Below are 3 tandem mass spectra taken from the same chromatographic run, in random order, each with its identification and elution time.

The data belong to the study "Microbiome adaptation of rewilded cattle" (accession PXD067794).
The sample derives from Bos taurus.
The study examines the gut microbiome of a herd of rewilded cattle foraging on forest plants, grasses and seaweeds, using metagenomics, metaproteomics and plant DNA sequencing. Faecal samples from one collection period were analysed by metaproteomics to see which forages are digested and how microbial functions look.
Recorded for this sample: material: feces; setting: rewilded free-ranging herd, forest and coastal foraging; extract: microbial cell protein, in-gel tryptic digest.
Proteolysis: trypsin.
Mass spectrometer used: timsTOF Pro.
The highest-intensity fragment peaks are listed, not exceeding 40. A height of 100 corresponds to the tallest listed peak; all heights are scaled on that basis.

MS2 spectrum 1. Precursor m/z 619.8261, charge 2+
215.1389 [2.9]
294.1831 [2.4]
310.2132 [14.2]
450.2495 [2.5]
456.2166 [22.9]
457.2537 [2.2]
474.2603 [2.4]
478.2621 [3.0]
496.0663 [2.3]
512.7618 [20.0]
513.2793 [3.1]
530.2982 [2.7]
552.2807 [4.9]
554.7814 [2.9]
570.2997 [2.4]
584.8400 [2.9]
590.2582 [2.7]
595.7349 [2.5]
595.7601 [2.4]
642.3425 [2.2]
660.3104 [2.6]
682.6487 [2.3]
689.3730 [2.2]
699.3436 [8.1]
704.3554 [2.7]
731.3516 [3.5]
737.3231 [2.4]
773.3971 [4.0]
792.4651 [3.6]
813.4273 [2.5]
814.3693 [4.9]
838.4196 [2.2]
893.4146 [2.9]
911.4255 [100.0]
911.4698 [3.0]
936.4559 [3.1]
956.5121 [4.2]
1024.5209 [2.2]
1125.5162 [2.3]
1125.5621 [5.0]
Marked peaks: 294.1831 -> y2, 552.2807 -> y5, 699.3436 -> y6, 814.3693 -> y7, 911.4255 -> y8, 456.2166 -> y8^2, 1024.5209 -> y9, 512.7618 -> y9^2, 1125.5621 -> y10, 215.1389 -> b2, 893.4146 -> y8-H2O, 310.2132 -> b3-H2O, 813.4273 -> b8-H2O
Best match: ITIPN[Deamidated]FSGNFK
Estimated confidence: 0.99
Next best: none
RT: 57.3 min

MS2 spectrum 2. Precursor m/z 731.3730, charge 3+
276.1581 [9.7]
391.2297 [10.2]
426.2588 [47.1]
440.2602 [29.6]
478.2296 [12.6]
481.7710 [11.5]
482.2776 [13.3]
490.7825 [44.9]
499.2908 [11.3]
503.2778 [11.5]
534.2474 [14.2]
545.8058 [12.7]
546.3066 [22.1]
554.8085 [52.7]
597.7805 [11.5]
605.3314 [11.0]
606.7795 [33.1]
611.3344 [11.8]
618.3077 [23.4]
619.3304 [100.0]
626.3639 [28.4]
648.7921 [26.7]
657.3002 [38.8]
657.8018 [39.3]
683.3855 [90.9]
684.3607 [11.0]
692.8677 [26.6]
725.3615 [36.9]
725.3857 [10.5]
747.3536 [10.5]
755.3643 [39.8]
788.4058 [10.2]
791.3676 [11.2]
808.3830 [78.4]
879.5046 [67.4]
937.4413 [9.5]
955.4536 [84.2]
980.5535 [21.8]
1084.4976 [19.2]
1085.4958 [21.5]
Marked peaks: 276.1581 -> y2, 503.2778 -> y4, 618.3077 -> y5, 808.3830 -> y6, 955.4536 -> y7, 478.2296 -> y7^2, 1084.4976 -> y8, 606.7795 -> y9^2, 657.3002 -> y10^2, 755.3643 -> y12^2, 626.3639 -> b5, 683.3855 -> b6, 879.5046 -> b8, 440.2602 -> b8^2, 980.5535 -> b9, 490.7825 -> b9^2, 554.8085 -> b10^2, 619.3304 -> b11^2, 692.8677 -> b12^2, 791.3676 -> y6-NH3, 937.4413 -> y7-H2O, 534.2474 -> y8-NH3^2, 597.7805 -> y9-H2O^2, 648.7921 -> y10-NH3^2, 481.7710 -> b9-H2O^2, 545.8058 -> b10-H2O^2, 684.3607 -> b12-NH3^2, 725.3615 -> precursor-H2O^3, 657.8018 -> y10^2 isotope, 1085.4958 -> y8 isotope
Best match: VREQLGPVTQEFW[Trp->Kynurenin]DNLEK
Estimated confidence: 0.90
Next best: none
RT: 54.5 min

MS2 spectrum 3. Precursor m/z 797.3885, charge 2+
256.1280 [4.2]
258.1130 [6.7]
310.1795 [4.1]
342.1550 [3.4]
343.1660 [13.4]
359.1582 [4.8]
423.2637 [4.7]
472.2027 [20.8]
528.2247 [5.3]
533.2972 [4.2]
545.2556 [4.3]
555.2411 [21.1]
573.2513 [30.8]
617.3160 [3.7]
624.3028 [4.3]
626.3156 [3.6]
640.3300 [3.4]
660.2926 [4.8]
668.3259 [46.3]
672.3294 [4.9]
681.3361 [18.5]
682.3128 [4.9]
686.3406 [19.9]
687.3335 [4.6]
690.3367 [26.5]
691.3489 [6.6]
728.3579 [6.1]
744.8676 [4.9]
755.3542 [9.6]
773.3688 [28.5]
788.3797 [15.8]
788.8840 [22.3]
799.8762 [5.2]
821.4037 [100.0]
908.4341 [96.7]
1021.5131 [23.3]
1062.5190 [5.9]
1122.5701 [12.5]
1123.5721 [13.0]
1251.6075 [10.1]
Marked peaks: 310.1795 -> y2, 423.2637 -> y3, 821.4037 -> y7, 908.4341 -> y8, 1021.5131 -> y9, 1122.5701 -> y10, 1251.6075 -> y11, 626.3156 -> y11^2, 690.3367 -> y12^2, 343.1660 -> b3, 472.2027 -> b4, 573.2513 -> b5, 686.3406 -> b6, 773.3688 -> b7, 681.3361 -> y12-H2O^2, 555.2411 -> b5-H2O, 668.3259 -> b6-H2O, 755.3542 -> b7-H2O, 545.2556 -> a5, 788.3797 -> precursor-H2O^2, 788.8840 -> precursor-NH3^2, 359.1582 -> int QQ[Deamidated]T, 1123.5721 -> y10 isotope
Best match: DVQQ[Deamidated]TLSPGDELYK
Estimated confidence: 0.99
Next best: none
RT: 41.8 min